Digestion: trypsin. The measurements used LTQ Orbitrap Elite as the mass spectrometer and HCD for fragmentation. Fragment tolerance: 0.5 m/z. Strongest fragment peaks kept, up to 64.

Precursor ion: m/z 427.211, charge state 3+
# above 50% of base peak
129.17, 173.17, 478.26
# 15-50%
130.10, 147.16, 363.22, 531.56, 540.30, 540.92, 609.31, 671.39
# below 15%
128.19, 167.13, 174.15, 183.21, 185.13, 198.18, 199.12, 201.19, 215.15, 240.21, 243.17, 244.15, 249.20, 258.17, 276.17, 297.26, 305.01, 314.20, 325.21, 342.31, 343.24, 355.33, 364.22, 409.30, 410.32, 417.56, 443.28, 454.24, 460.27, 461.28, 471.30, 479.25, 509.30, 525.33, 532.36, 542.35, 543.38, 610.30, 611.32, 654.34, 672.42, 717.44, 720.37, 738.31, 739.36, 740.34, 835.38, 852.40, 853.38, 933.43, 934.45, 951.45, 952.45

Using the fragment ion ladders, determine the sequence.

The 3+ precursor ion, m/z 427.211, has neutral mass 1278.611 Da.

y ions read from the C-terminal end; the starting point is water plus a proton (19.018):
y1 147.16: +128.14 = K/Q
y2 276.17: +129.01 = E
y3 363.22: +87.05 = S
y4 478.26: +115.04 = D
y5 609.31: +131.05 = M
y6 738.31: +129.00 = E
y7 852.40: +114.09 = N
y8 951.45: +99.05 = V
Going from the last y ion to the whole peptide (MH+): 328.17 = a stretch that the mass alone does not identify

Starting from a proton (1.007), the b series reads from the N-terminus:
b2 201.19: +200.18 = maybe A + E, or C + P, or L/I + S, or T + V; order not shown
b? 542.35: +341.16 = a stretch that the mass alone does not identify
b? 671.39: +129.04 = E

Given the precursor mass, the b ion at 201.19 and the y ion at 951.45 break bonds that are 127.99 apart: K/Q

That gives <200.18>(K/Q)VNEMDSE(K/Q); these steps do not settle the rest.

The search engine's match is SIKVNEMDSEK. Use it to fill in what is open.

SI weighs 200.116, for the gap of 200.18.
Peptide mass: 1278.613 Da (calculated).

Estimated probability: 0.99
Marked peaks:
ion	m/z
y1-18	129.17
y1	147.16
a2	173.17
b2-18	183.21
b2	201.19
y2-18	258.17
y2	276.17
y3	363.22
y3 M+1	364.22
b4-18	410.32
y4-18	460.27
y4	478.26
y4 M+1	479.25
b5-17	525.33
y9^2+	540.30
b5	542.35
b5 M+1	543.38
y5	609.31
b6-17	654.34
b6	671.39
b6 M+1	672.42
y6-18	720.37
y6	738.31
y7-17	835.38
y7	852.40
y7 M+1	853.38
y8-18	933.43
y8	951.45
y8 M+1	952.45